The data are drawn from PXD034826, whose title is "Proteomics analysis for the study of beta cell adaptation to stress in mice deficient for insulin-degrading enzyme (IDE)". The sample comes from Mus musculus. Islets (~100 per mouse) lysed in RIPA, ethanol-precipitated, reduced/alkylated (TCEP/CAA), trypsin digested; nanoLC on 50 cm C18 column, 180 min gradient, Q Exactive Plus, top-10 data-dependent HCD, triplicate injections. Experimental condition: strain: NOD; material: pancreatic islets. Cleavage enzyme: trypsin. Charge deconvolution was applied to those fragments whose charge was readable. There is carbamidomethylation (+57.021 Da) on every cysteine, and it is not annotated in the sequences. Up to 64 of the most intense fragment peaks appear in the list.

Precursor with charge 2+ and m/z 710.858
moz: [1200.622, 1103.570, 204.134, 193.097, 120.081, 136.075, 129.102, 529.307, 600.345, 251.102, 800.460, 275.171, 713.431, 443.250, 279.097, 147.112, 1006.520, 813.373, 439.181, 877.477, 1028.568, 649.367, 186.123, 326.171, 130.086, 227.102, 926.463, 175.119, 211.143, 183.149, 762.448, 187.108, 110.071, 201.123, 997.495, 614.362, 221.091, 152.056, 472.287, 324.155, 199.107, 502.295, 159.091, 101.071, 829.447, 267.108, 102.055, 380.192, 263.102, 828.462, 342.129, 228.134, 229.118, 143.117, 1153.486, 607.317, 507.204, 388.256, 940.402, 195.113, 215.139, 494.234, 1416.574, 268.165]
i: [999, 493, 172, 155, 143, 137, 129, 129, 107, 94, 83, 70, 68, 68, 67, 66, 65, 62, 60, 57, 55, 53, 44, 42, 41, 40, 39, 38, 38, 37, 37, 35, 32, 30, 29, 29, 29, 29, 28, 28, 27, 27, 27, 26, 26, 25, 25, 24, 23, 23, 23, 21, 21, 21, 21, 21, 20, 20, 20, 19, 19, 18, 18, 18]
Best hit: GYPPEDIFNLAGK
Est. probability: 0.99
Formula: C66H97N15O20
Monoisotopic mass: 1419.7034 Da
Backbone bonds with an ion: 11 of 12
Residues whose order the peaks leave open: G1-Y2
Ion assignments: 1200.622 y11, 1103.570 y10, 204.134 y2, 193.097 a2, 120.081 F immonium, 136.075 Y immonium, 129.102 y1-18, 275.171 y3, 147.112 y1, 1006.520 y9, 439.181 internal-PPED, 877.477 y8, 649.367 y6, 186.123 y2-18, 130.086 y1-17, 227.102 internal-PE, 762.448 y7, 187.108 y2-17, 201.123 internal-DI-28, 221.091 b2, 324.155 internal-PPE, 199.107 internal-PE-28, 502.295 y5, 102.055 E immonium, 342.129 internal-PED, 228.134 internal-NL, 229.118 internal-DI, 388.256 y4, 195.113 internal-PP